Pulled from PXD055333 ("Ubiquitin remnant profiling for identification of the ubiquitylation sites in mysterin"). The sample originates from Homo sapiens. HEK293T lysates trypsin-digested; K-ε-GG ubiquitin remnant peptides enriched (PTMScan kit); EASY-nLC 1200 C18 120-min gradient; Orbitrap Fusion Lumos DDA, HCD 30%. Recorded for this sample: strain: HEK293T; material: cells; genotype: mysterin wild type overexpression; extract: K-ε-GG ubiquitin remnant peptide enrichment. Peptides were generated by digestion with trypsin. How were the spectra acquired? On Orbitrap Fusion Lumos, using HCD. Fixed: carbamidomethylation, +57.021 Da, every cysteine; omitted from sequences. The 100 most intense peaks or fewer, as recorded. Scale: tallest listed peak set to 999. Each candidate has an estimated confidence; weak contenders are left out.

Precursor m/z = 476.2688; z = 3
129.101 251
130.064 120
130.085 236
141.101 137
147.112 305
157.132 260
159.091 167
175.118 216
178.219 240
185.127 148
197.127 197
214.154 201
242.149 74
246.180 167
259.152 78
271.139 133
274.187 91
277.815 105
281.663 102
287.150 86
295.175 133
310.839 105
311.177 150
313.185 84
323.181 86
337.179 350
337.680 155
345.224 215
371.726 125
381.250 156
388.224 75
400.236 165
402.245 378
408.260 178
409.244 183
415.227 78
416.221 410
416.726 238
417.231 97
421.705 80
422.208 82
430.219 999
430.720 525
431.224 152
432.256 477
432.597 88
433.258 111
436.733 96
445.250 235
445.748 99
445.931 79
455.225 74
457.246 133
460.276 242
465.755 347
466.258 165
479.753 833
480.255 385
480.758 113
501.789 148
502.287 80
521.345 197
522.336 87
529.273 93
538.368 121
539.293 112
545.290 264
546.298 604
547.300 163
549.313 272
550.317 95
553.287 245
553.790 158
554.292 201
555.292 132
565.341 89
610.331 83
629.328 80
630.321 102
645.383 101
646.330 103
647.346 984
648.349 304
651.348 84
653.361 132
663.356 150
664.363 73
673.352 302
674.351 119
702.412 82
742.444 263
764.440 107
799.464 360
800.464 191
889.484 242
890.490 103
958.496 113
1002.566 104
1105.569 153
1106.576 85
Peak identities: 175.118 y1; 345.224 y3; 402.245 y4; 549.313 y5; 663.356 y6; 651.348 b5; 764.440 b6; 646.330 y6-NH3; 550.317 y5+i; 664.363 y6+i
Match: K[+114.0429]HLGTLNFGGIR (confidence 0.90)
Chemical formula: C63H103N21O17; Theoretical neutral mass: 1425.7841 Da; Intensity explained: 9%; Protein match: V-type proton ATPase 116 kDa subunit a 1 (ATP6V0A1, Q93050); Protein positions: 666-677; Species: Homo sapiens; Precursor neutral mass: 1425.785 Da